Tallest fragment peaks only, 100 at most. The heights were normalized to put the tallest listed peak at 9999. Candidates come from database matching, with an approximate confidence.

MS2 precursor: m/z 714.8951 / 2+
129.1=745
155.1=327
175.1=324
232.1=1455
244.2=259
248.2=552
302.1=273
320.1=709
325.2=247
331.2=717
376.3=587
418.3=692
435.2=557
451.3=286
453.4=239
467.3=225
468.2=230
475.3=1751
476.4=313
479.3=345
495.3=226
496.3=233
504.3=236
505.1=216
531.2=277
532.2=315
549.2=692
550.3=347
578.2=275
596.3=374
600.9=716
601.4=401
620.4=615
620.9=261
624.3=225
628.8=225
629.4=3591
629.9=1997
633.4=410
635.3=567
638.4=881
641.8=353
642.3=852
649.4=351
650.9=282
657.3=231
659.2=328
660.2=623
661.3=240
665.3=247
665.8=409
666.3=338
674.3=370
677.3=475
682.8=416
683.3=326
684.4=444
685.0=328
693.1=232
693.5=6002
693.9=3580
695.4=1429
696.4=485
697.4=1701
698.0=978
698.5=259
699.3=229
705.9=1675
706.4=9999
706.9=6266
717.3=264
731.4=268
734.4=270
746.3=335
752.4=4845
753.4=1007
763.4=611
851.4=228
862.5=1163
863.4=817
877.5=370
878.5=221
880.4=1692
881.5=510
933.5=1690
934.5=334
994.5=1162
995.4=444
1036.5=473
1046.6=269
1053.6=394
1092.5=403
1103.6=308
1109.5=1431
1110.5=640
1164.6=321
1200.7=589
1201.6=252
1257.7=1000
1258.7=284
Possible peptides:
* K[Carbamyl]GPGLAVQSGDKTK (0.45)
* [Carbamyl]-KGPGLAVQSGDKTK (0.40)
Organism: Homo sapiens
Observed mass: 1427.776 Da
Assignments for the first candidate: y1-H2O = 129.1 | y2 = 248.2 | y3 = 376.3 | a5 = 468.2 | b5-NH3 = 479.3 | b5 = 496.3 | y13^2+ = 629.4 | y6 = 635.3 | a7 = 638.4 | b7-NH3 = 649.4 | b7 = 666.3 | p-H2O^2+ = 705.9 | y7-NH3 = 746.3 | y7 = 763.4 | y8 = 862.5 | y9 = 933.5 | y9 isotope = 934.5 | b11-NH3 = 1036.5 | y10 = 1046.6 | b11 = 1053.6 | y11 = 1103.6 | b12-NH3 = 1164.6 | y12 = 1200.7 | y12 isotope = 1201.6 | y13 = 1257.7 | y13 isotope = 1258.7

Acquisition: Sample source (organism): Homo sapiens. Proteolysis was carried out with trypsin. Fragment spectra were generated by HCD and measured on Orbitrap Fusion Lumos. Expect fragment mass errors of up to 0.5 m/z.